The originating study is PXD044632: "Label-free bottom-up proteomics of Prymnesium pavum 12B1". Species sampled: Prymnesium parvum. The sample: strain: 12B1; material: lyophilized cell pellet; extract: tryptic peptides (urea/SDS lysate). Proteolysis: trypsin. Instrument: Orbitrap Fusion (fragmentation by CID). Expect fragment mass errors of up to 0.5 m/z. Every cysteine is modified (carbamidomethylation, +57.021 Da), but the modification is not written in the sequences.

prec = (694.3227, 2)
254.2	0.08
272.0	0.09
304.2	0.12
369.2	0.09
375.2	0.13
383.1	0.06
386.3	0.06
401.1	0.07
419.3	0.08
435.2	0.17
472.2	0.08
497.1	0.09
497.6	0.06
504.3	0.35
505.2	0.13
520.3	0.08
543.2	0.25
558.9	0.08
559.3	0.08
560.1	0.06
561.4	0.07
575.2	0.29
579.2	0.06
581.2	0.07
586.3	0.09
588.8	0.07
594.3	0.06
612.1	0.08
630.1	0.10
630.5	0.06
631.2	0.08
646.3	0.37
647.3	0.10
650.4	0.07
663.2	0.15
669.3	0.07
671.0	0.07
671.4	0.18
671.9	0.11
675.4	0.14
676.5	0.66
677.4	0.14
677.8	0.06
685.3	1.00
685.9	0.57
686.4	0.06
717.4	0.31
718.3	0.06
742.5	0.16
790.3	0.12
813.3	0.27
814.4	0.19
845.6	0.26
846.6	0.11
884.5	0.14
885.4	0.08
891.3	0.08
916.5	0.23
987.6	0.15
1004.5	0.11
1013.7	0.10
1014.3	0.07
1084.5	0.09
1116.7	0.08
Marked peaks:
304.2 y2
375.2 y3
504.3 y4
575.2 y5
646.3 y6
717.4 y7
845.6 y8
916.5 y9
987.6 y10
1116.7 y11
558.9 y11++
594.3 y12++
401.1 b4
472.2 b5
543.2 b6
671.4 b7
742.5 b8
813.3 b9
884.5 b10
1084.5 b12
254.2 b3-H2O
383.1 b4-H2O
685.3 precursor-H2O++
505.2 y4 iso1
647.3 y6 iso1
718.3 y7 iso1
846.6 y8 iso1
885.4 b10 iso1
Best hit: AEAEAAQAAAEAER [0.99]
Formula: C55H90N18O24 | Cleavages seen: 11 of 13 | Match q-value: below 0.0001 | From protein: GYF domain-containing protein (AB1Y20_018188, A0AB34JR48) | Residues: 245-258 | Precursor neutral mass: 1386.631 Da | Order taken from the database: A1-E2, E13-R14